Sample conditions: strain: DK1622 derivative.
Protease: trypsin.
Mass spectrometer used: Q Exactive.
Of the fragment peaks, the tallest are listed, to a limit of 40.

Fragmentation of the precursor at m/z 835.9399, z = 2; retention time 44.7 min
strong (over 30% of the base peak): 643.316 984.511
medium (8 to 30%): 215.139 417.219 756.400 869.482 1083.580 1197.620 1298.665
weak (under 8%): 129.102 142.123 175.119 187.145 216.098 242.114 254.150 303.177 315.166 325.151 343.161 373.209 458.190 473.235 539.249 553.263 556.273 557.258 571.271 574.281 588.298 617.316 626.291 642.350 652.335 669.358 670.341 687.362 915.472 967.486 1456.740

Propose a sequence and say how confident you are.
ITGTTNVN(deam)LIPENQR (prob. 99%)

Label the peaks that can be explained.
* 175.12 = y1+
* 187.15 = a2+
* 215.14 = b2+
* 216.10 = int. TN
* 254.15 = b3-H2O+
* 303.18 = y2+
* 315.17 = int. TNV
* 373.21 = b4+
* 417.22 = y3+
* 571.27 = b6-NH3+
* 588.30 = b6+
* 626.29 = y5-NH3+
* 643.32 = y5+
* 669.36 = b7-H2O+
* 670.34 = b7-NH3+
* 687.36 = b7+
* 756.40 = y6+
* 869.48 = y7+
* 915.47 = b9+
* 967.49 = y8-NH3+
* 984.51 = y8+
* 1083.58 = y9+
* 1197.62 = y10+
* 1298.67 = y11+
* 1456.74 = y13+

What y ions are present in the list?
y1, y2, y3, y5, y6, y7, y8, y9, y10, y11 and y13.